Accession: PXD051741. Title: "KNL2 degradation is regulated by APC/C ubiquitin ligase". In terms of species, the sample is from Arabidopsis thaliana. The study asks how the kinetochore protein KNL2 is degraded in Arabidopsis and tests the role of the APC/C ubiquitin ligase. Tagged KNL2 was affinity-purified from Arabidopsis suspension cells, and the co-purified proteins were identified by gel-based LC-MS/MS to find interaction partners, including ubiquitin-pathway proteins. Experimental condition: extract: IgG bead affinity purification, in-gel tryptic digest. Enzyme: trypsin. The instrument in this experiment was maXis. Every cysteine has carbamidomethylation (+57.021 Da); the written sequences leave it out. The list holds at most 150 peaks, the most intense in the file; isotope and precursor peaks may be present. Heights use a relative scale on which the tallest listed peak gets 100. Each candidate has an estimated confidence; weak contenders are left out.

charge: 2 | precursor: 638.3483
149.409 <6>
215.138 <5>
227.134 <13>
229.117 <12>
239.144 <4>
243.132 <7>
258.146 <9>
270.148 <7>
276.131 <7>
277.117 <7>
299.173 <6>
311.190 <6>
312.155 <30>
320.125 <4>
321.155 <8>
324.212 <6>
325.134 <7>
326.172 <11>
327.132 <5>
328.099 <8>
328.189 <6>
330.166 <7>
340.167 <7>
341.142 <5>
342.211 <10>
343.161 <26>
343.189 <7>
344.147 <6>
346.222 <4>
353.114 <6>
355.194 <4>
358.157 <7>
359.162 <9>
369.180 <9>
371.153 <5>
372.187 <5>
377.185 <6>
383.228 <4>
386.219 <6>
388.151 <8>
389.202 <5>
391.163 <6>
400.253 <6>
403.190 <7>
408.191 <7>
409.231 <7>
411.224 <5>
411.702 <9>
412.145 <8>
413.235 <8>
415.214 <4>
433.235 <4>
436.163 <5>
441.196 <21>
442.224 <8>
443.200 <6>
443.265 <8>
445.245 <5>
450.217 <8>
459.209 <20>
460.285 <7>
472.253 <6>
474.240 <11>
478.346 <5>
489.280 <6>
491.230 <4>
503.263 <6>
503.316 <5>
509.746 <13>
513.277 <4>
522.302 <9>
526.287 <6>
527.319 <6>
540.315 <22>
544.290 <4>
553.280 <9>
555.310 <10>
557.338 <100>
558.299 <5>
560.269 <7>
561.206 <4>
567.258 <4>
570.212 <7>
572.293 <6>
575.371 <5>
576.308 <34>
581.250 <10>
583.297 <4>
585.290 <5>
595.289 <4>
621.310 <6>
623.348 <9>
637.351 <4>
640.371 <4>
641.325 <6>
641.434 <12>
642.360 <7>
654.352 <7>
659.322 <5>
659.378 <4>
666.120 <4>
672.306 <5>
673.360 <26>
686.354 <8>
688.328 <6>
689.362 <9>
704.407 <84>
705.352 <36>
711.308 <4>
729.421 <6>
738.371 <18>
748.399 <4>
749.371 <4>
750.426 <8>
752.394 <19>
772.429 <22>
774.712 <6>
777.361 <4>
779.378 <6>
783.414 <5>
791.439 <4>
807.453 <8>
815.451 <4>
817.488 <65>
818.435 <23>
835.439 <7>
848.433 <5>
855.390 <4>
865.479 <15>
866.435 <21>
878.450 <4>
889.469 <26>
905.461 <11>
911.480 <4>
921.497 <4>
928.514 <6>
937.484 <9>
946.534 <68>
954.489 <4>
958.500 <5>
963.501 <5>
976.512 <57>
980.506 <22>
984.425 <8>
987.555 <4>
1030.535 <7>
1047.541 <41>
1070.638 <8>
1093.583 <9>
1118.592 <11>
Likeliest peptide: ESIELFPTLAR
Certainty: very high
Not ruled out: none
Modified residues: none
Molecular formula: C58H94N14O18
Monoisotopic mass: 1274.6871 Da
Precursor mass error: -3.9 ppm
Share of listed intensity explained: 29%
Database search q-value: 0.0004
Precursor neutral mass: 1274.682 Da
Marked peaks:
* 312.155 = b(3)-H2O
* 330.166 = b(3)
* 342.211 = y(3)-NH3
* 383.228 = internal PTLA
* 441.196 = b(4)-H2O
* 443.265 = y(4)-NH3
* 459.209 = b(4)
* 460.285 = y(4)
* 540.315 = y(5)-NH3
* 557.338 = y(5)
* 572.293 = b(5)
* 704.407 = y(6)
* 817.488 = y(7)
* 928.514 = y(8)-H2O
* 946.534 = y(8)
* 1030.535 = b(9)